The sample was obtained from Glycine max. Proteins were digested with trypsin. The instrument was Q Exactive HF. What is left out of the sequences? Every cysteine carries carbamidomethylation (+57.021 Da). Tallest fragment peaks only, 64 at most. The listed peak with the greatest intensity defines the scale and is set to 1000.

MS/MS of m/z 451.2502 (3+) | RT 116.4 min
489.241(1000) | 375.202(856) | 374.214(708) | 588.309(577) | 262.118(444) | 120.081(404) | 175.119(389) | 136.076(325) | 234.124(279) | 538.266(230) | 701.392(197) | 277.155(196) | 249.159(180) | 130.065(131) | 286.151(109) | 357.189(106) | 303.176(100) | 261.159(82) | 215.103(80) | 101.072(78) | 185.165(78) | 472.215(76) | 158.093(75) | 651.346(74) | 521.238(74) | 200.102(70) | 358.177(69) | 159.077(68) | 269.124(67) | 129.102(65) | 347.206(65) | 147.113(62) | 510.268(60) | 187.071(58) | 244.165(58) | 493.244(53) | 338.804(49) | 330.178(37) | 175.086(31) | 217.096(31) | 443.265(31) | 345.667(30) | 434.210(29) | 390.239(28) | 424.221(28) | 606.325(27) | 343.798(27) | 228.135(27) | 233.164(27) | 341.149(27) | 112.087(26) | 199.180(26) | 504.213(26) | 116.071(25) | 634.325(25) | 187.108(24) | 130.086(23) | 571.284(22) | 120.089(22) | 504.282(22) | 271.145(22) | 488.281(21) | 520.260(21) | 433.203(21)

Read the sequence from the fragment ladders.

The precursor, m/z 451.2502 with charge state 3+, has neutral mass 1350.729 Da.

For the y series, read from the C-terminus and start from water plus a proton (19.018):
y1 175.119: +156.101 = R
y2 303.176: +128.057 = Q
y3 374.214: +71.038 = A
y4 489.241: +115.027 = D
y5 588.309: +99.068 = V
y6 701.392: +113.083 = L/I
From the last y ion up to MH+: 650.34 = residues left unassigned

Stepping through the b ions from the N-terminus, beginning from a proton (1.007):
b2 262.118: +261.111 = possibly F + N
b3 375.202: +113.084 = L/I
b4 538.266: +163.064 = Y
b5 651.346: +113.080 = L/I

Result: <gap 261.111>LYLLVDAQR, incomplete where a mass is shown. L is written for L/I.

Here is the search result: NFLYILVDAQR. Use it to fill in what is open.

NF accounts for the 261.111 gap (calc. 261.111).
The peptide's calculated mass is 1350.730 Da.

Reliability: 0.99
Ions assigned: 489.241 = y4; 375.202 = b3; 374.214 = y3; 588.309 = y5; 262.118 = b2; 120.081 = immonium F; 175.119 = y1; 136.076 = immonium Y; 234.124 = a2; 538.266 = b4; 701.392 = y6; 277.155 = int(LY); 249.159 = int(LY-CO); 286.151 = y2-NH3; 357.189 = b3-H2O; 303.176 = y2; 261.159 = int(FL); 215.103 = int(VD); 101.072 = immonium Q; 472.215 = y4-NH3; 158.093 = y1-NH3; 651.346 = b5; 521.238 = b4-NH3; 200.102 = int(AQ); 358.177 = b3-NH3; 159.077 = int(DA-CO); 347.206 = a3; 510.268 = a4; 187.071 = int(DA); 390.239 = int(LYI); 424.221 = int(FLY); 233.164 = int(FL-CO); 112.087 = immonium R-NH3; 634.325 = b5-NH3; 187.108 = int(VD-CO); 571.284 = y5-NH3; 520.260 = b4-H2O